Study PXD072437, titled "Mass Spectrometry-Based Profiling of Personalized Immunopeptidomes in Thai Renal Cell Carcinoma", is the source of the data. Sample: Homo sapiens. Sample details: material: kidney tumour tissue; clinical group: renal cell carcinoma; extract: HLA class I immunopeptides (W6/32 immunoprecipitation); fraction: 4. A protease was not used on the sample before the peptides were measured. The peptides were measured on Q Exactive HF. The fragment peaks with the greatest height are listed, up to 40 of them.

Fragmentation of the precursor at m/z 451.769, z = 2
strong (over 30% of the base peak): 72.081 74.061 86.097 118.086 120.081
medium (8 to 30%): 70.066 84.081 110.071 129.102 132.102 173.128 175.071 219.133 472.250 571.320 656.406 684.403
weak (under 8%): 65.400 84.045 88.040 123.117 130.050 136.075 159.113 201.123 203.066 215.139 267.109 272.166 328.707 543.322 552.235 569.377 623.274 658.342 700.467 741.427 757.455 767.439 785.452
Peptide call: DSLRVLTV, probability 0.95
Mods: none
Molecular formula: C39H71N11O13
Matched intensity: 70%
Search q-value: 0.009
Protein's organism: Homo sapiens
Precursor neutral mass: 901.523 Da
Order not fixed by the main ion series: D1-S2, L3-R4
What each peak is: 72.08 is imm V, 74.06 is imm T, 86.10 is imm L/I, 88.04 is a1, 118.09 is y1, 175.07 is a2, 201.12 is y2-18, 203.07 is b2, 215.14 is internal-LT, 219.13 is y2, 472.25 is b4, 543.32 is a5, 569.38 is y5-18, 571.32 is b5, 656.41 is a6, 684.40 is b6, 700.47 is y6, 757.46 is a7, 767.44 is b7-18, 785.45 is b7